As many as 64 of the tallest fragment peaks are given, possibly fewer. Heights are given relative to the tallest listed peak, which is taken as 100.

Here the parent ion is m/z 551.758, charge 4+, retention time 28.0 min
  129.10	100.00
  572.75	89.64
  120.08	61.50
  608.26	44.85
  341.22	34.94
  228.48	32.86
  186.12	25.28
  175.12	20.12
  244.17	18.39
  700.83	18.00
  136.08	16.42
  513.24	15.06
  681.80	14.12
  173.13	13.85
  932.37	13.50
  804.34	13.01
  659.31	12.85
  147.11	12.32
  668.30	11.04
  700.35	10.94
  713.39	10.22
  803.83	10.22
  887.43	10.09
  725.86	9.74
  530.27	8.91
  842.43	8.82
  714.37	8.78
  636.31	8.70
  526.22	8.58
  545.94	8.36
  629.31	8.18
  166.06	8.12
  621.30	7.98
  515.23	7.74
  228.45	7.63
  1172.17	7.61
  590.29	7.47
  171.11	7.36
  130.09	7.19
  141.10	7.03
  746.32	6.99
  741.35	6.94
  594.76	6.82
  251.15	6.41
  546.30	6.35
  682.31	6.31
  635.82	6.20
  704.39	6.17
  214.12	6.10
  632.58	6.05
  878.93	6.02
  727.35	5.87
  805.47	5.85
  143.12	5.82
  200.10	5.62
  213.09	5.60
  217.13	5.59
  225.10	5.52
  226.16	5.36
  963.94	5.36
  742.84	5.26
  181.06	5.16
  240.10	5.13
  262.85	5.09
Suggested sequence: ARREEEEEDAFEDEKPPK
Confidence in the match: very strong
Chemical formula: C92H142N26O37
Theoretical neutral mass: 2203.0029 Da
Matched intensity: 51%
Cleavages seen: 9 of 17
Species: Homo sapiens
Matched peaks: 147.11 y1 | 244.17 y2 | 341.22 y3 | 171.11 y3^2 | 713.39 y6 | 842.43 y7 | 515.23 b8^2 | 572.75 b9^2 | 608.26 b10^2 | 681.80 b11^2 | 746.32 b12^2 | 803.83 b13^2 | 129.10 y1-H2O | 130.09 y1-NH3 | 226.16 y2-H2O | 120.08 F immonium | 804.34 b13^2 13C

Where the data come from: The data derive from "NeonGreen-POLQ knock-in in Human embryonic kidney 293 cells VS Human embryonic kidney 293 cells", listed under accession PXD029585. The sample was taken from Homo sapiens. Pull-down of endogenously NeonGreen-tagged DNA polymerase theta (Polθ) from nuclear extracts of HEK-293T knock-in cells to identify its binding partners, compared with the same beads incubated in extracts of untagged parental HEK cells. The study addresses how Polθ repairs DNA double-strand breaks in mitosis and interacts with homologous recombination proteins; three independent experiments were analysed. Sample details: strain: HEK-293T; material: nuclear extract; extract: mNeonGreen-Trap immunoprecipitation. The proteins were cleaved with trypsin. Fragmentation: HCD; instrument: Orbitrap Exploris 480.